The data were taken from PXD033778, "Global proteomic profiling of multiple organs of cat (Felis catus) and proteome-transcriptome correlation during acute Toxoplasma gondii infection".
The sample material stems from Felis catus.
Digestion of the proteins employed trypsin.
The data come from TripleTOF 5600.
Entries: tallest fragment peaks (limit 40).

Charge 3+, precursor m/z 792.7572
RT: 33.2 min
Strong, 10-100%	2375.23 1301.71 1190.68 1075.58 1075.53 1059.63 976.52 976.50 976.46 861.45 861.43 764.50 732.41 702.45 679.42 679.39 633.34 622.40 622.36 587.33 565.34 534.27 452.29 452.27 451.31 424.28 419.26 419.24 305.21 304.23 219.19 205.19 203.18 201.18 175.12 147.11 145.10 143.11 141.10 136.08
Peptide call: (itraq8)-RLQQTQNQVDEVVDIMR
ID confidence: 0.99
PTMs: an iTRAQ 8-plex tag on the N-terminus
Calculated mass: 2375.2534 Da
Precursor mass error: -1.5 ppm
Share of listed intensity explained: 26%
Backbone bonds with an ion: 11 of 16
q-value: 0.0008
Source protein: Vesicle associated membrane protein 3 (VAMP3, A0ABI8A3L0)
Position in protein: 84-100
Species: Felis catus
Ion assignments: 175.12 (y1+) | 419.24 (y3+) | 534.27 (y4+) | 587.33 (b7++) | 633.34 (y5+) | 702.45 (b3+) | 732.41 (y6+) | 861.45 (y7+) | 976.46 (y8+) | 1059.63 (b6+) | 1075.53 (y9+) | 1301.71 (b8+)